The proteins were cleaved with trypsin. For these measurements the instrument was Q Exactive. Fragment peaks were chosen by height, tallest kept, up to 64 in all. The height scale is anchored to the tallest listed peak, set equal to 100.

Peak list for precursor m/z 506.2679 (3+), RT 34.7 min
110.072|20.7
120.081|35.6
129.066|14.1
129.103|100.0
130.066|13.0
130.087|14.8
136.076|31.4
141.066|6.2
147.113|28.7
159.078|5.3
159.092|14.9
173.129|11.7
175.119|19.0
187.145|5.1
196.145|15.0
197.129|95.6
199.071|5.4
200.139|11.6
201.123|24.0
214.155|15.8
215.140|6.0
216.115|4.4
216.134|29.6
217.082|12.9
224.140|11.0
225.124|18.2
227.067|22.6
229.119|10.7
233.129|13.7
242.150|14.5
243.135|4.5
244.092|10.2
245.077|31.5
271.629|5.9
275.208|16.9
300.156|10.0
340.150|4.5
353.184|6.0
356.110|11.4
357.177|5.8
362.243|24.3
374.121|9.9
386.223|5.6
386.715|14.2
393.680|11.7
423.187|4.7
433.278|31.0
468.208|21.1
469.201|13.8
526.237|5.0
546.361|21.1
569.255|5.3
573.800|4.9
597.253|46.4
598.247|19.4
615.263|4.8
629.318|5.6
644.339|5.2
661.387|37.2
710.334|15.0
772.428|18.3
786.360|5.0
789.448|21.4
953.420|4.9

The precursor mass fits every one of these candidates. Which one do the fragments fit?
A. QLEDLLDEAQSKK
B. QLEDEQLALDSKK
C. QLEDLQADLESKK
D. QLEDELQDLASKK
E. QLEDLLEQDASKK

Final answer: D, QLEDELQDLASKK.

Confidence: 0.99
Marked peaks: 129.103: y1-H2O, 130.087: y1-NH3, 147.113: y1, 214.155: a2, 224.140: b2-H2O, 225.124: b2-NH3, 242.150: b2, 275.208: y2, 300.156: int. DLA, 353.184: b3-H2O, 356.110: int. EDE-H2O, 357.177: int. LQD, 362.243: y3, 374.121: int. EDE, 386.223: y7-H2O^2+, 386.715: y7-NH3^2+, 433.278: y4, 468.208: b4-H2O, 546.361: y5, 573.800: y10^2+, 597.253: b5-H2O, 615.263: b5, 629.318: y11-H2O^2+, 661.387: y6, 710.334: b6-H2O, 772.428: y7-NH3, 789.448: y7, 953.420: b8-H2O